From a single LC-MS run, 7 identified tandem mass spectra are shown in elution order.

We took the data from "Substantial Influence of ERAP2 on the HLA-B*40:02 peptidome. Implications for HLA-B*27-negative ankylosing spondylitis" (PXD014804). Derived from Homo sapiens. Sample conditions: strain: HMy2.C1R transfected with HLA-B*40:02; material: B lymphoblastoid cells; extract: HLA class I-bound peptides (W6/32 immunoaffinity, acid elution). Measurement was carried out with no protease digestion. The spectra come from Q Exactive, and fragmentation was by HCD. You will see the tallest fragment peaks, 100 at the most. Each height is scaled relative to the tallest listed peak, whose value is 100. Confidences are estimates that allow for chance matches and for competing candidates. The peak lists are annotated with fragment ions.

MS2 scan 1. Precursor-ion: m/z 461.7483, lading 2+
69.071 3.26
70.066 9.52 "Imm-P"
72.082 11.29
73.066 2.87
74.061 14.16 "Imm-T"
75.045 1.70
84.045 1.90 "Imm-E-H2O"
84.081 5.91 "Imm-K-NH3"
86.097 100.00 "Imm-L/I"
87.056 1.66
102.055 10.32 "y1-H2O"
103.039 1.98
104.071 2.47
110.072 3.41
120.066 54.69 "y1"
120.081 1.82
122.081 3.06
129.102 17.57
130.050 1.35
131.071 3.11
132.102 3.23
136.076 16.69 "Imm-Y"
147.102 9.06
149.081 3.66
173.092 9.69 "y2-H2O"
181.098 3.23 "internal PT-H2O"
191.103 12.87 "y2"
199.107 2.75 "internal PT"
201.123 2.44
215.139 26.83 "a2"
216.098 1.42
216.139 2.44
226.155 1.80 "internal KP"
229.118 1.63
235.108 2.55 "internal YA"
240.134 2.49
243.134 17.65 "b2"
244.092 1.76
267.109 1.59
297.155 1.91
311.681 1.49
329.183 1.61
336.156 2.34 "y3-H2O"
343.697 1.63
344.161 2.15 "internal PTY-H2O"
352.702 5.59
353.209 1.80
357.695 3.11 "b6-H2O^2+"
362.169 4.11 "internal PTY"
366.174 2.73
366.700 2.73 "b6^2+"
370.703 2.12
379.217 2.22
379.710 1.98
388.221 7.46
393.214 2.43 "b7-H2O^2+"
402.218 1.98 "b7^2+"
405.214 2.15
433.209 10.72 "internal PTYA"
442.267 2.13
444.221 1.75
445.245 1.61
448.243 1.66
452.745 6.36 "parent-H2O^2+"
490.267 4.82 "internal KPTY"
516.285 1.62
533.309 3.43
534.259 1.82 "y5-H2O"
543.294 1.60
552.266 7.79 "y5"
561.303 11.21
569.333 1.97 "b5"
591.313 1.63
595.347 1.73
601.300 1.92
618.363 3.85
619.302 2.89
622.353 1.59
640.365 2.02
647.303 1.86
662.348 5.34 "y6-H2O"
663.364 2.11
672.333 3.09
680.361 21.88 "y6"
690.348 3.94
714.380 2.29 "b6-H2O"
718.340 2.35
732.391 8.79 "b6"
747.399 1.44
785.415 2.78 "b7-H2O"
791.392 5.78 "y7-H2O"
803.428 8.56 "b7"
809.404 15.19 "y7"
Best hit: IEKPTYAT - secure
Modifications: none; Calculated mass: 921.4807 Da; Protein match: Actin-related protein 3 (ACTR3, P61158); Location: 67-74; Organism: Homo sapiens; Order taken from the database: P4-T5

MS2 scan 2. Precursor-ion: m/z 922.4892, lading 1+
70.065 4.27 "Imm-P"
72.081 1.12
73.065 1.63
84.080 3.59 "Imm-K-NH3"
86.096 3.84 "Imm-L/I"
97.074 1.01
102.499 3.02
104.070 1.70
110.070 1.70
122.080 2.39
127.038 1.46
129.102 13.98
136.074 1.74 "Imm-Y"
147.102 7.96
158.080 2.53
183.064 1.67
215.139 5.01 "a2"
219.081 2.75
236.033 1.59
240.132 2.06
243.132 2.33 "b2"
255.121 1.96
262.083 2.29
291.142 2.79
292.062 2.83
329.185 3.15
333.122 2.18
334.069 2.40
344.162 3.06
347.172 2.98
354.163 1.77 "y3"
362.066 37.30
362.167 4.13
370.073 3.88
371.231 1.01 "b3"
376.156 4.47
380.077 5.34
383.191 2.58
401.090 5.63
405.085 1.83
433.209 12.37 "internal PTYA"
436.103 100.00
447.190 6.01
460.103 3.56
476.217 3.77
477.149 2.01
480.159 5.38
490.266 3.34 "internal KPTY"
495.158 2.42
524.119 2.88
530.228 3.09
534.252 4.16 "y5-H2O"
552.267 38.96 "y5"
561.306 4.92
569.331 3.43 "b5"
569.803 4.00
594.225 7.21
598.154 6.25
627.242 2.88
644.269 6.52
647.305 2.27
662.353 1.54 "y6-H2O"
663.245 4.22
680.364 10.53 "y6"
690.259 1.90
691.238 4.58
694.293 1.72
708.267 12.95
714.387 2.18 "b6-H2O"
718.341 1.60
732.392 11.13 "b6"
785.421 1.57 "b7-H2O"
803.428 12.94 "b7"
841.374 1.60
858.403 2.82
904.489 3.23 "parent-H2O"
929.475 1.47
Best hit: IEKPTYAT - secure
Modifications: none; Calculated mass: 921.4807 Da; Protein match: Actin-related protein 3 (ACTR3, P61158); Location: 67-74; Organism: Homo sapiens; Order taken from the database: I1-E2, P4-T5

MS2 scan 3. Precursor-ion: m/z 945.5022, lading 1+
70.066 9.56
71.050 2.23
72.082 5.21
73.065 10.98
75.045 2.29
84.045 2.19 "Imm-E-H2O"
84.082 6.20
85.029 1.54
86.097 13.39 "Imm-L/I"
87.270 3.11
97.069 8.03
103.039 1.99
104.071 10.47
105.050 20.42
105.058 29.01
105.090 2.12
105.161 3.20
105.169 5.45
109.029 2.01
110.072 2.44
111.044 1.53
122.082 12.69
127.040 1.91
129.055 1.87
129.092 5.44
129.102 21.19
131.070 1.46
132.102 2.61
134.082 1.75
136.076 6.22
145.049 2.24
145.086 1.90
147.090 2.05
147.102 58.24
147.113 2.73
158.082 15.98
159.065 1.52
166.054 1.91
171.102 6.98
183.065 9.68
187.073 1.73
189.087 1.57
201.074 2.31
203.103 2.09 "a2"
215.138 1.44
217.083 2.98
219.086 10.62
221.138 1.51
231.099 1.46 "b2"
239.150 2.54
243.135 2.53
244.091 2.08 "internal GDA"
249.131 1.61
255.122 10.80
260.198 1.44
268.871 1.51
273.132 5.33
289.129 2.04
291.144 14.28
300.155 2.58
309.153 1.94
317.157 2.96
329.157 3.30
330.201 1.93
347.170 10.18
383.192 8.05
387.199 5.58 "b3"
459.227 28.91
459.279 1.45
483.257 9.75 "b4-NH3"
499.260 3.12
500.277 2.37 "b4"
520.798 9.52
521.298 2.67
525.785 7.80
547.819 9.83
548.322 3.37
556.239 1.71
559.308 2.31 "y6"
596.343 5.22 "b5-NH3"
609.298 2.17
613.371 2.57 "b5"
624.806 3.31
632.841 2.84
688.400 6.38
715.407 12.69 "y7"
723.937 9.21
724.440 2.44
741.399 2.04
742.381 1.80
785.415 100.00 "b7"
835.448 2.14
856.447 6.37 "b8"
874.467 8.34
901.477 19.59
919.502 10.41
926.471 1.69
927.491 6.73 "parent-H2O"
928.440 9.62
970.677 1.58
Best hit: TERLIGDAA - secure
Modifications: none; Calculated mass: 944.4927 Da; Order taken from the database: T1-E2, G6-D7

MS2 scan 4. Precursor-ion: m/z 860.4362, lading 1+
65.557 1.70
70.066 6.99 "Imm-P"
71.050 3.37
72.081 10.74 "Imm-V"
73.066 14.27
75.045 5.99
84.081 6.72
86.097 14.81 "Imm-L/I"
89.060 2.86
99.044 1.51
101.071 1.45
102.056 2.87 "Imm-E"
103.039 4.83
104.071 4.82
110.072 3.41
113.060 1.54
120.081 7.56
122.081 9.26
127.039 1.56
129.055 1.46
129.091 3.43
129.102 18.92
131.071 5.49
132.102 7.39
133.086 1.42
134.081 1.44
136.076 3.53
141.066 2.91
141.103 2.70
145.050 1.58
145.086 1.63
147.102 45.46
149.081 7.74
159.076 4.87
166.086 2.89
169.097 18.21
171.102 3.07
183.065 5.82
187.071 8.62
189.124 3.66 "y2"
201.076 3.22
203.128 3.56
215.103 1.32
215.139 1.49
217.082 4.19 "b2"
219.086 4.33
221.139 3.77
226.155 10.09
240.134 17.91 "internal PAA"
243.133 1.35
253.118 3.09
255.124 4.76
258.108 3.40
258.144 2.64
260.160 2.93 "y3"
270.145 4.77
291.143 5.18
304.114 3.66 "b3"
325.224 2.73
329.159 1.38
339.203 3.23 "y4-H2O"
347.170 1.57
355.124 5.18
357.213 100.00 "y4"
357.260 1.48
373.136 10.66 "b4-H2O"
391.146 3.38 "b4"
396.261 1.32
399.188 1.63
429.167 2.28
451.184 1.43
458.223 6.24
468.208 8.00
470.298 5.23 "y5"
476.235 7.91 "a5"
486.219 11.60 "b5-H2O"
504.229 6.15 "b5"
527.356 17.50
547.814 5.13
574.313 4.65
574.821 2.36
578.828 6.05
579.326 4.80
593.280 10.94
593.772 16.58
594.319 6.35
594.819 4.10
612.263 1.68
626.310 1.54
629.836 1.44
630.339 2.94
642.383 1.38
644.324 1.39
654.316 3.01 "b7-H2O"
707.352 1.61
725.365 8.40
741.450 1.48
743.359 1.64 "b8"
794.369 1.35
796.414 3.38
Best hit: SESSLPAAV - secure
Modifications: none; Calculated mass: 859.4287 Da; Protein match: PML-RARA-regulated adapter molecule 1 (PRAM1, Q96QH2); Location: 389-397; Organism: Homo sapiens; Order taken from the database: S1-E2

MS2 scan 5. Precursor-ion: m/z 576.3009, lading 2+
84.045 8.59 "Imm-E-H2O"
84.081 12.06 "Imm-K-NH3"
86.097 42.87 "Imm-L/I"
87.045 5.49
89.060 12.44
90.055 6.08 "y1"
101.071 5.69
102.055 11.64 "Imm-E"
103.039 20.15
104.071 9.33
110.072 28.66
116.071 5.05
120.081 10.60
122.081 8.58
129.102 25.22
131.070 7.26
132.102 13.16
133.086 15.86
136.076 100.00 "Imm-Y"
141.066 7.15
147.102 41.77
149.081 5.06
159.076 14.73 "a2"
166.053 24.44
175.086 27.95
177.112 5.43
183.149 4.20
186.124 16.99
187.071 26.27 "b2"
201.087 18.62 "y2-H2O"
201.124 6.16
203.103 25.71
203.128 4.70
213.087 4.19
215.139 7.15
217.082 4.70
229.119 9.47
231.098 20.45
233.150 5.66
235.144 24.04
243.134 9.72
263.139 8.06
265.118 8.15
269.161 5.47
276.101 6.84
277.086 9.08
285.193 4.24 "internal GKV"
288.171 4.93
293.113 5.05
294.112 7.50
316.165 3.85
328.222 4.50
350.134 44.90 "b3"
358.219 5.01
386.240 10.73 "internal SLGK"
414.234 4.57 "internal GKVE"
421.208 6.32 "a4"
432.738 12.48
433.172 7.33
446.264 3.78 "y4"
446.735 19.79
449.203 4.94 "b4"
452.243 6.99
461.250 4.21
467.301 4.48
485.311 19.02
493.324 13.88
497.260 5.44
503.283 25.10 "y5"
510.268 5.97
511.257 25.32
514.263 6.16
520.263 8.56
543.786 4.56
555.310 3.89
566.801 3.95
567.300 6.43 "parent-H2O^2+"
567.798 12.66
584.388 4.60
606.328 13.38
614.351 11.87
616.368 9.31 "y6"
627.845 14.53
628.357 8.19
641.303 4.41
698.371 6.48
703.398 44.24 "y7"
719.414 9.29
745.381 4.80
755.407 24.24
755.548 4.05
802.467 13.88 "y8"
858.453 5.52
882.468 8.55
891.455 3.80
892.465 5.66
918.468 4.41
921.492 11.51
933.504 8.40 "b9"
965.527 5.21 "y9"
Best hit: GEYVSLGKVEA - secure
Modifications: none; Calculated mass: 1150.5870 Da; Order taken from the database: G1-E2, K8-V9

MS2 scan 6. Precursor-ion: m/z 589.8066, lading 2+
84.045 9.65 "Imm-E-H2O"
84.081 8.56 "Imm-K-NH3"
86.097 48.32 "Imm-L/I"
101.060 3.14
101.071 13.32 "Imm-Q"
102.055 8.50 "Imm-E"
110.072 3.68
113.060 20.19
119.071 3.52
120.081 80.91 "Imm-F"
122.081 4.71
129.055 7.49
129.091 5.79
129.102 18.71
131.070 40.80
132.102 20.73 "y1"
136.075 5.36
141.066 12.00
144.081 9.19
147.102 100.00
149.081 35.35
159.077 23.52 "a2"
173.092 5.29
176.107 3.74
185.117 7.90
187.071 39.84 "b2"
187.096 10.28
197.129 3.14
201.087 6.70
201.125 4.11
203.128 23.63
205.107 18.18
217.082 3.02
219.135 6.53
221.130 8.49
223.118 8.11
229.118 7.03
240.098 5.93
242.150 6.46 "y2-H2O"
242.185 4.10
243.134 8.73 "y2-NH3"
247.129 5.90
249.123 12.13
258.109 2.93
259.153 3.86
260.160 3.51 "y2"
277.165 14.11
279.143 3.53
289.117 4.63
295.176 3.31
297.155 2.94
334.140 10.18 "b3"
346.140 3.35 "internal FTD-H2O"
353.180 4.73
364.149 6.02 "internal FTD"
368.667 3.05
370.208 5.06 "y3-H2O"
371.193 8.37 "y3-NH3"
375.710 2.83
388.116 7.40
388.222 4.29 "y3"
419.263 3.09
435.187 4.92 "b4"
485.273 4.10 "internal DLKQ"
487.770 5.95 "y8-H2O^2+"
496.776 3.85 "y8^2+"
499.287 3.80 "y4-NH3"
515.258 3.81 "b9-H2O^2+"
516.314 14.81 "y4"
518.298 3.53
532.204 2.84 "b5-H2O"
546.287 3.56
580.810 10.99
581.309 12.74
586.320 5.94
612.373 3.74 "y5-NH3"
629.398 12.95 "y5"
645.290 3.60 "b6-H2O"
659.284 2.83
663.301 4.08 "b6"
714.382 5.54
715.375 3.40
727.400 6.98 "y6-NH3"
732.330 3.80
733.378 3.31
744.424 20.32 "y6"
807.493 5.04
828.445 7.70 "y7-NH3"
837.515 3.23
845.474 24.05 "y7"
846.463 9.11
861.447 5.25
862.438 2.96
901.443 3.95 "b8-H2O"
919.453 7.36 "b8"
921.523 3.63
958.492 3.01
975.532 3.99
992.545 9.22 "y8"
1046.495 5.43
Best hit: GEFTDLKQQL - secure
Modifications: none; Calculated mass: 1177.5979 Da; Protein match: Centromere/kinetochore protein zw10 homolog (ZW10, O43264); Location: 90-99; Organism: Homo sapiens; Order taken from the database: G1-E2

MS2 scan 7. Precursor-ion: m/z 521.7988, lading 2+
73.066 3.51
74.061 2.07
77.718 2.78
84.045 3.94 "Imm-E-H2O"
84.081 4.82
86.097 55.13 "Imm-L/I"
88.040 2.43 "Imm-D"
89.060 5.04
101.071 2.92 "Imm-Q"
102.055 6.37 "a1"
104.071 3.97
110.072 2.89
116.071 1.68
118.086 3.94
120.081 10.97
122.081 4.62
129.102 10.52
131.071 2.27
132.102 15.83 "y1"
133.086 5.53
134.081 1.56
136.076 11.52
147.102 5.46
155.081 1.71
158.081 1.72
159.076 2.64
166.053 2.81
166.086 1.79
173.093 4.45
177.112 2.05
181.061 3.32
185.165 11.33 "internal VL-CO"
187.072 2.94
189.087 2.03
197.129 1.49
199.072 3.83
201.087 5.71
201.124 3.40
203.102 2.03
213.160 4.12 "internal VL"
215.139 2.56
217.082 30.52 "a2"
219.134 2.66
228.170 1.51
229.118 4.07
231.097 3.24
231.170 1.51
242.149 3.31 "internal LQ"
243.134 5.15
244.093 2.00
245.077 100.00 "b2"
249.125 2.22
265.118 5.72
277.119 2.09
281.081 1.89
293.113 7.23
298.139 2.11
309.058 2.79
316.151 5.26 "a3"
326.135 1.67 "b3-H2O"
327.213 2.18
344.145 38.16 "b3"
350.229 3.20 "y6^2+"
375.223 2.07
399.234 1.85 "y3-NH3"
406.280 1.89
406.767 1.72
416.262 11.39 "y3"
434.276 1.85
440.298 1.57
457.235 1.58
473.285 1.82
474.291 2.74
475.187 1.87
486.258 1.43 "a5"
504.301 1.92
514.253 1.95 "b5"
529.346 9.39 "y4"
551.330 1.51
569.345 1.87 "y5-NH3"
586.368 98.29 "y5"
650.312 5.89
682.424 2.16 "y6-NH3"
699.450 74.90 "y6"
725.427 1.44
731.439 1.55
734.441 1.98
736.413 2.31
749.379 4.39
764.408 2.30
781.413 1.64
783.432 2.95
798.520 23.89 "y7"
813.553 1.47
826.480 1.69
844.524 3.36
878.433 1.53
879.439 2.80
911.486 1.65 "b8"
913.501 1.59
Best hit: EDVLGLQRI - probable or EDVLGLRQI - outside chance
Modifications: none; Calculated mass: 1041.5819 Da; Protein match: Protein unc-119 homolog A (UNC119, Q13432); Location: 63-71; Organism: Homo sapiens; Order taken from the database: E1-D2, Q7-R8